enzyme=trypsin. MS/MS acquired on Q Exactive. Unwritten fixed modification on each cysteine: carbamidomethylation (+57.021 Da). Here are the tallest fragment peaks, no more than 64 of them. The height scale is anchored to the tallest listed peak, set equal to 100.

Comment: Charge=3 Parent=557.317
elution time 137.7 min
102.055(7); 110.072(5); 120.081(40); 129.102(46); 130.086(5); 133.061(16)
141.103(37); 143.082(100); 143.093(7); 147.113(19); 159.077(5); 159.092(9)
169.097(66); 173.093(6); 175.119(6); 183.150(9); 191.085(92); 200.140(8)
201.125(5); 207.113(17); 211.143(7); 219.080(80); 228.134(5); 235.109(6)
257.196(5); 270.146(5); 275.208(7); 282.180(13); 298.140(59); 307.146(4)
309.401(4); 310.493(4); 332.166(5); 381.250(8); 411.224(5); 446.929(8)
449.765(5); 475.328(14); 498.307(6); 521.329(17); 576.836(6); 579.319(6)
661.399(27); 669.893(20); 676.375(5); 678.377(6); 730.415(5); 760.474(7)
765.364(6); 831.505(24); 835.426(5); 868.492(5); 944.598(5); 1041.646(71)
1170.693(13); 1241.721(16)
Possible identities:
1. SMLPAEPIAVWTVKK [near certain, 99%]
Modifications: none
Theoretical neutral mass: 1668.9273 Da
Intensity explained: 72%
Cleavages seen: 12 of 14
Neutral mass: 1668.929 Da
Order taken from the database: S1-M2, T12-V13
Assignments:
102.055(7) = E immonium; 110.072(5) = unassigned; 120.081(40) = unassigned; 129.102(46) = y1-H2O; 130.086(5) = y1-NH3; 133.061(16) = unassigned
141.103(37) = int. PA-CO; 143.082(100) = unassigned; 143.093(7) = unassigned; 147.113(19) = y1; 159.077(5) = unassigned; 159.092(9) = W immonium
169.097(66) = int. PA; 173.093(6) = unassigned; 175.119(6) = unassigned; 183.150(9) = int. LP-CO; 191.085(92) = a2; 200.140(8) = unassigned
201.125(5) = int. TV; 207.113(17) = unassigned; 211.143(7) = int. LP; 219.080(80) = b2; 228.134(5) = unassigned; 235.109(6) = unassigned
257.196(5) = y2-H2O; 270.146(5) = unassigned; 275.208(7) = y2; 282.180(13) = int. LPA; 298.140(59) = int. PAE; 307.146(4) = unassigned
309.401(4) = unassigned; 310.493(4) = unassigned; 332.166(5) = b3; 381.250(8) = int. PIAV; 411.224(5) = int. LPAE; 446.929(8) = y12³⁺
449.765(5) = unassigned; 475.328(14) = y4; 498.307(6) = unassigned; 521.329(17) = y9²⁺; 576.836(6) = y10-H2O²⁺; 579.319(6) = int. PAEPIA
661.399(27) = y5; 669.893(20) = y12²⁺; 676.375(5) = unassigned; 678.377(6) = unassigned; 730.415(5) = unassigned; 760.474(7) = y6
765.364(6) = unassigned; 831.505(24) = y7; 835.426(5) = unassigned; 868.492(5) = unassigned; 944.598(5) = y8; 1041.646(71) = y9
1170.693(13) = y10; 1241.721(16) = y11